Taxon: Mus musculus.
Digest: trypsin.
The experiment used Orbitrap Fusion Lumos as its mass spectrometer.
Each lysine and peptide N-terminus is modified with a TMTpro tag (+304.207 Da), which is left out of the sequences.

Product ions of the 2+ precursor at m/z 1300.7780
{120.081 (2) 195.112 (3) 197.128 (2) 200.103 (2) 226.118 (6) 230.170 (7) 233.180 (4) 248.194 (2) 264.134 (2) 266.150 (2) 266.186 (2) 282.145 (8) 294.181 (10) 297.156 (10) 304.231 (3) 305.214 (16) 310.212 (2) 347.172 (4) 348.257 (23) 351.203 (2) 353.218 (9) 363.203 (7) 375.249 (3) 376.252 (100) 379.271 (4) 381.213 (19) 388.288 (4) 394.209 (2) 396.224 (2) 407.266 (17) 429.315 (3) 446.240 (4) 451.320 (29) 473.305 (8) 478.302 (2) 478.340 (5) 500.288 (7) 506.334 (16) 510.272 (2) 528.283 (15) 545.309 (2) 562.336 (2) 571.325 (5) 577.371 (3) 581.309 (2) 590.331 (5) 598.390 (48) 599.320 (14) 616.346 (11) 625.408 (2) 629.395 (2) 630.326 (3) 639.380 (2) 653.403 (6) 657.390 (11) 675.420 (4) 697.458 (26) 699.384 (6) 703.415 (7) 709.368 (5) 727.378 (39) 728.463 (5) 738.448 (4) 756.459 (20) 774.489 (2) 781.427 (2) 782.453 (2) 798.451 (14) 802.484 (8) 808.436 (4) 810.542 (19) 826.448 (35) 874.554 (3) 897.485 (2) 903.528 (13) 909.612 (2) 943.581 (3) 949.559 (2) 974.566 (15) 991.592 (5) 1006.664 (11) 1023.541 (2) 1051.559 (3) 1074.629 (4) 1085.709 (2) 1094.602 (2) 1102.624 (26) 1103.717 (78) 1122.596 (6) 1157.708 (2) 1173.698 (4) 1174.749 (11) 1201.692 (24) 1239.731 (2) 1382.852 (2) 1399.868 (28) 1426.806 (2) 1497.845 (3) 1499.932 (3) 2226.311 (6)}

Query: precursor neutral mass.
The neutral mass is 2599.541 Da, from (m/z − 1.00728) × 2.

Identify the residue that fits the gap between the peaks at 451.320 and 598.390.
Subtraction gives 147.070, which matches the residue mass of phenylalanine (F) (147.068).

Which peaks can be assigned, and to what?
- 120.081: immonium F
- 195.112: internal PP
- 197.128: internal VP
- 200.103: internal AQ
- 226.118: internal PQ
- 264.134: internal PPS-H2O
- 266.150: internal APP
- 282.145: internal PPS
- 294.181: internal PPV
- 297.156: internal PQA
- 305.214: tag ion
- 310.212: internal PVL
- 347.172: internal FAQ
- 348.257: a1
- 376.252: b1
- 381.213: internal PPSV
- 394.209: internal PQAP
- 396.224: internal AQVP
- 407.266: internal PPVL
- 446.240: internal VFAQ
- 451.320: y1
- 473.305: b2
- 506.334: internal PPVLV
- 528.283: internal PPSVF
- 590.331: internal PQAPPV
- 598.390: y2
- 599.320: internal PPSVFA
- 629.395: a4
- 630.326: internal PSVFAQ
- 639.380: b4-H2O
- 653.403: internal PPVLVF
- 657.390: b4
- 697.458: y3
- 728.463: a5
- 738.448: b5-H2O
- 756.459: b5
- 810.542: y4
- 903.528: b6
- 909.612: y5
- 974.566: b7
- 1006.664: y6
- 1074.629: a8
- 1102.624: b8
- 1103.717: y7
- 1173.698: a9
- 1174.749: y8
- 1201.692: b9
- 1382.852: y10-NH3
- 1399.868: y10
- 1426.806: b11
- 1497.845: b12

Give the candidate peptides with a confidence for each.
APPSVFAQVPQAPPVLVFK, probability 99%

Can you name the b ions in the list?
b1, b2, b4, b5, b6, b7, b8, b9, b11 and b12.

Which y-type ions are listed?
y1, y2, y3, y4, y5, y6, y7, y8 and y10.